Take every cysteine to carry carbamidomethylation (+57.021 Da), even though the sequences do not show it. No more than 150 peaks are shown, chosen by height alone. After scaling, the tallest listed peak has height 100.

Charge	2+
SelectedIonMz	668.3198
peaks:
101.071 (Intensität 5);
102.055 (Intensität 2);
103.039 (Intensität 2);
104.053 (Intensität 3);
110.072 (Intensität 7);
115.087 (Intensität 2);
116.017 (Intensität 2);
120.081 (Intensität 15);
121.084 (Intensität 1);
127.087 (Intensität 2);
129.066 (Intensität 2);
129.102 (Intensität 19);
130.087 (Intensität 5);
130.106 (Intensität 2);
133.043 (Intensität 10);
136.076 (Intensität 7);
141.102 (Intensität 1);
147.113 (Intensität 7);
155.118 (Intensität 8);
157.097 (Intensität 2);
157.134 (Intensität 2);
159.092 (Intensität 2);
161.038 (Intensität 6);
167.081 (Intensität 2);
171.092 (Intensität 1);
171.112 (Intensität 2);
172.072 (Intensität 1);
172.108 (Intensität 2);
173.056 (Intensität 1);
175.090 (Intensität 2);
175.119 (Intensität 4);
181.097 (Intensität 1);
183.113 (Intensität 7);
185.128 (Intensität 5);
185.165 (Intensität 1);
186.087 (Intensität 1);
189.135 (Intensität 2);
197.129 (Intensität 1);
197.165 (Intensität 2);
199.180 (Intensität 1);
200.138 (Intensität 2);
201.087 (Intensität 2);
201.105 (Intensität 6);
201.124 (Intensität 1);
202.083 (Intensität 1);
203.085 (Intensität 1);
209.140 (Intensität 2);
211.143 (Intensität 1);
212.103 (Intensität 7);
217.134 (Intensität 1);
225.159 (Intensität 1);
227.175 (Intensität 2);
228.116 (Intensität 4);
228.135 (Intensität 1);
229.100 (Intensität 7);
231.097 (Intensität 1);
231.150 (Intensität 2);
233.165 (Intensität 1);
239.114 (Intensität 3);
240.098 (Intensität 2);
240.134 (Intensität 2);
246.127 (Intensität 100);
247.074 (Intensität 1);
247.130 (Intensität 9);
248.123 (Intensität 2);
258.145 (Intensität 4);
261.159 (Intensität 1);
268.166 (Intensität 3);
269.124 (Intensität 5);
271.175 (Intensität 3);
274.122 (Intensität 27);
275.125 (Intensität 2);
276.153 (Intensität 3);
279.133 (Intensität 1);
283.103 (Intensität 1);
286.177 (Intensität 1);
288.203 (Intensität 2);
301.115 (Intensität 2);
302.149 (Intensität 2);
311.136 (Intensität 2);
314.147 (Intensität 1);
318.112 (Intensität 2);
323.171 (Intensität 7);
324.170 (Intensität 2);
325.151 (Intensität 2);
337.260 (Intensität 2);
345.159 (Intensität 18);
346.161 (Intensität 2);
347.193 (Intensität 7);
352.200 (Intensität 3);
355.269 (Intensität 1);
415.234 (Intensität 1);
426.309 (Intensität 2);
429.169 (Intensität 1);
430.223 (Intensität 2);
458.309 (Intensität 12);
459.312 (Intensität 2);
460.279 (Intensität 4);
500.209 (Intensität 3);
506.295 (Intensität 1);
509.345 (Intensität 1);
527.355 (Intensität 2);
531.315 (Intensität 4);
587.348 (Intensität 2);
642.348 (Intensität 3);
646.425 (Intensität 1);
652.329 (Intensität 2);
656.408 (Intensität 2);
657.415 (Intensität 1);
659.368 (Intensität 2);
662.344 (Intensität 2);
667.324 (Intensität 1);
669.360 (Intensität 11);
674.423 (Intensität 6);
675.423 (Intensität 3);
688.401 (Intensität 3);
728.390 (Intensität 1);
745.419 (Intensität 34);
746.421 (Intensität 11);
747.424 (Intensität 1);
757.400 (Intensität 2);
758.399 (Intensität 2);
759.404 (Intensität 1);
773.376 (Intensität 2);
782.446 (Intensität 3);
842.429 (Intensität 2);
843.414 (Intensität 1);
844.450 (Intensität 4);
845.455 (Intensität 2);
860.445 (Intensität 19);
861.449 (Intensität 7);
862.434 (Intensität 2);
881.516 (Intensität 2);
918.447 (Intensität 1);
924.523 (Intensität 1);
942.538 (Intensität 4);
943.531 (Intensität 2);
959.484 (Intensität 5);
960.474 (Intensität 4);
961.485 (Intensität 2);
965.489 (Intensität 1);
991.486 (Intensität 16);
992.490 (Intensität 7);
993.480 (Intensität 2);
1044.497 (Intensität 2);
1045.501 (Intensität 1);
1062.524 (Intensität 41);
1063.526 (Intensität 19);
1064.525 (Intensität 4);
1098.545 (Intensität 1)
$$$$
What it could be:
1) CIAMDGTEGLVR[+14.0157]	fairly high
Modifications: methylation on R12
Monoisotopic mass: 1334.6323 Da
Mass error: -5.4 ppm
Share of listed intensity explained: 55%
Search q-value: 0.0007
Source protein: ATP synthase subunit beta, mitochondrial (atp-2, P23704)
Protein positions: 99-110
Protein's organism: Neurospora crassa
Measured neutral mass: 1334.625 Da
Fragment ions: 189.135 y1 +R[+14.0157]; 288.203 y2 +V; 458.309 y4 +GL; 587.348 y5 +E; 688.401 y6 +T; 745.419 y7 +G; 860.445 y8 +D; 991.486 y9 +M; 1062.524 y10 +A; 274.122 b2 +CI; 345.159 b3 +A; 172.108 y1-NH3; 271.175 y2-NH3; 728.390 y7-NH3; 842.429 y8-H2O; 843.414 y8-NH3; 133.043 a1; 246.127 a2; 157.134 internal IA-CO; 171.112 internal GL; 173.056 internal DG; 175.090 internal AM-CO; 185.128 internal IA; 203.085 internal AM; 231.097 internal TE; 247.074 internal MD; 318.112 internal AMD; 102.055 imm E; 104.053 imm M; 247.130 a2 isotope; 275.125 b2 isotope; 346.161 b3 isotope; 459.312 y4 isotope; 746.421 y7 isotope; 747.424 y7 2nd isotope; 861.449 y8 isotope; 992.490 y9 isotope; 1063.526 y10 isotope; 1064.525 y10 2nd isotope

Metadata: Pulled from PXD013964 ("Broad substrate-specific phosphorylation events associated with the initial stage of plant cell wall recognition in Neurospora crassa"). The biological material was derived from Neurospora crassa. The sample was digested using trypsin. Note that the instrument was Q Exactive.